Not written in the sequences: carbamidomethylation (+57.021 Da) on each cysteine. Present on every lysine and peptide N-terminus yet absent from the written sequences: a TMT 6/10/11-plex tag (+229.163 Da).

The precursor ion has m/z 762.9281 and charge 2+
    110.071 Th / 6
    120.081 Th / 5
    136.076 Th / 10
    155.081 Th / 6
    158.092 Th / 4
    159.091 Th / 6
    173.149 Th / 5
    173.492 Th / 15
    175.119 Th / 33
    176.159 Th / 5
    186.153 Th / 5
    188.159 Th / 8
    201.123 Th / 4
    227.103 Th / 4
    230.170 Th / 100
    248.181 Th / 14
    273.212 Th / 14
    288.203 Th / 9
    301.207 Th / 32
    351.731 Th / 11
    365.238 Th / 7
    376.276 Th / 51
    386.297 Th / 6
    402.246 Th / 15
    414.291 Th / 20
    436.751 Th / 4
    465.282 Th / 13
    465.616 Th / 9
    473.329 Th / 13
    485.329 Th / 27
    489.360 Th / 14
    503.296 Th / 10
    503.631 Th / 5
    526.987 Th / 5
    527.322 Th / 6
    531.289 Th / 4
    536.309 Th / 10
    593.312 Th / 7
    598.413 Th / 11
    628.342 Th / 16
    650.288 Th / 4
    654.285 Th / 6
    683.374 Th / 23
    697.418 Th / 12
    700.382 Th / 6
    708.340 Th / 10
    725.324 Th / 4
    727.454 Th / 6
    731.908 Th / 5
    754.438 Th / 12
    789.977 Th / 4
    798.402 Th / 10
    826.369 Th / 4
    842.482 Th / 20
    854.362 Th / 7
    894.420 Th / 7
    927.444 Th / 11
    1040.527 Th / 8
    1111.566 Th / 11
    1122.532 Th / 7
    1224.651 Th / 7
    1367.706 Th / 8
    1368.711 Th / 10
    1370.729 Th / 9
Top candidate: ALAIEDFCK, probability 0.99
Mods: only the fixed ones | Molecular formula: C63[13C]8H115N13[15N]2O19S | Precursor mass error: -0.5 ppm | Share of listed intensity explained: 49% | Bond coverage: 8 of 8 | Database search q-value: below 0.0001 | Observed mass: 1523.842 Da | Order not shown by the fragments: none
Labelled peaks: 376.276: y(1), 536.309: y(2), 683.374: y(3), 798.402: y(4), 927.444: y(5), 1040.527: y(6), 1111.566: y(7), 1224.651: y(8), 301.207: b(1), 414.291: b(2), 485.329: b(3), 598.413: b(4), 727.454: b(5), 842.482: b(6), 273.212: a(1), 386.297: a(2), 120.081: immonium F, 230.170: cleaved tag

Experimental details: The sample under study is from Sus scrofa domesticus. Recorded for this sample: strain: Large White; material: myocardial tissue. The proteins were cleaved with trypsin. Instrument: Orbitrap Fusion; fragmentation: HCD.